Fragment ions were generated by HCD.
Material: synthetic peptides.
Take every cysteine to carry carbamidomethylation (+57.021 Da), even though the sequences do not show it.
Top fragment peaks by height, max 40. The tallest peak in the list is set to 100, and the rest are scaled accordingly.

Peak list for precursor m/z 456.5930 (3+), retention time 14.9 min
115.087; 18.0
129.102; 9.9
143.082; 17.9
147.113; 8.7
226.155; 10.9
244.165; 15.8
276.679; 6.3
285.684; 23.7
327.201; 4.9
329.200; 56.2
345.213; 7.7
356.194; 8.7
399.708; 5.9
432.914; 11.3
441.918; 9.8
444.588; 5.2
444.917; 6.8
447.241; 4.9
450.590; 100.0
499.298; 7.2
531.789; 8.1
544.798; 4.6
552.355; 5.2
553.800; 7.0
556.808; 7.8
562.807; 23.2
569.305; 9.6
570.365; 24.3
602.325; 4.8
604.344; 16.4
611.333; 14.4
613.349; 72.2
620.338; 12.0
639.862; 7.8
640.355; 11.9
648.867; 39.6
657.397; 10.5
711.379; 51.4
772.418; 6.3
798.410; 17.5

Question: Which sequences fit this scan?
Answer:
1. AALRSPDSPKTPK [0.99]

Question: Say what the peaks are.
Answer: 147.113 = y1 | 244.165 = y2 | 345.213 = y3 | 570.365 = y5 | 285.684 = y5^2 | 657.397 = y6 | 329.200 = y6^2 | 772.418 = y7 | 556.808 = y10^2 | 613.349 = y11^2 | 648.867 = y12^2 | 432.914 = y12^3 | 143.082 = b2 | 499.298 = b5 | 711.379 = b7 | 356.194 = b7^2 | 798.410 = b8 | 399.708 = b8^2 | 562.807 = b11^2 | 611.333 = b12^2 | 129.102 = y1-H2O | 226.155 = y2-H2O | 327.201 = y3-H2O | 552.355 = y5-H2O | 276.679 = y5-H2O^2 | 604.344 = y11-H2O^2 | 639.862 = y12-H2O^2 | 553.800 = b11-H2O^2 | 602.325 = b12-H2O^2 | 115.087 = a2 | 450.590 = p-H2O^3